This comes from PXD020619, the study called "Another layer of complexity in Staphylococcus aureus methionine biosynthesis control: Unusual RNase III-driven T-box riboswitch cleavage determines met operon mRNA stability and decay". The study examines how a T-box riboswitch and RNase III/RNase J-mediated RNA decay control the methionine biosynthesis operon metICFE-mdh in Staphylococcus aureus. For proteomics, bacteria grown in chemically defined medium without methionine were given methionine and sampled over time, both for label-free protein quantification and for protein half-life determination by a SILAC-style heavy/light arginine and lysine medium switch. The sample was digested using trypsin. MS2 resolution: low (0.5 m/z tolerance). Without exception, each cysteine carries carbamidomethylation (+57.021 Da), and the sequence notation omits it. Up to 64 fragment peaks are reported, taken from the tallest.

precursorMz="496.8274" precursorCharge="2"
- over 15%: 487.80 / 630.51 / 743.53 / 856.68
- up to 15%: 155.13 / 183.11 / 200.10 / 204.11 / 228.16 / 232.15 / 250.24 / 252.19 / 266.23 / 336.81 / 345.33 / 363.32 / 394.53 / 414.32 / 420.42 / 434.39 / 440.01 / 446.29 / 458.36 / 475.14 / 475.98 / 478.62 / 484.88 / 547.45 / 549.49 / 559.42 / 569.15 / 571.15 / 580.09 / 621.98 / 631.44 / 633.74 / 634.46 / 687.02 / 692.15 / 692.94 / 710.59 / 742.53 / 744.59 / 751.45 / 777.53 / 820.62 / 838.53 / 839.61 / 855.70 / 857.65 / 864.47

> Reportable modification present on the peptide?
Yes. Reportable: a heavy SILAC label on K1 and a heavy SILAC label on K8.

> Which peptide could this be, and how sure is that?
K[Label:13C(6)15N(2)]LIALYQK[Label:13C(6)15N(2)] [99%]

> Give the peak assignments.
* 446.29 = y3
* 559.42 = y4
* 630.51 = y5
* 743.53 = y6
* 856.68 = y7
* 363.32 = b3
* 434.39 = b4
* 547.45 = b5
* 710.59 = b6
* 838.53 = b7
* 232.15 = b2-H2O
* 345.33 = b3-H2O
* 487.80 = precursor-H2O^2
* 631.44 = y5+i
* 744.59 = y6+i
* 857.65 = y7+i

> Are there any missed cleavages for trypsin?
None were missed.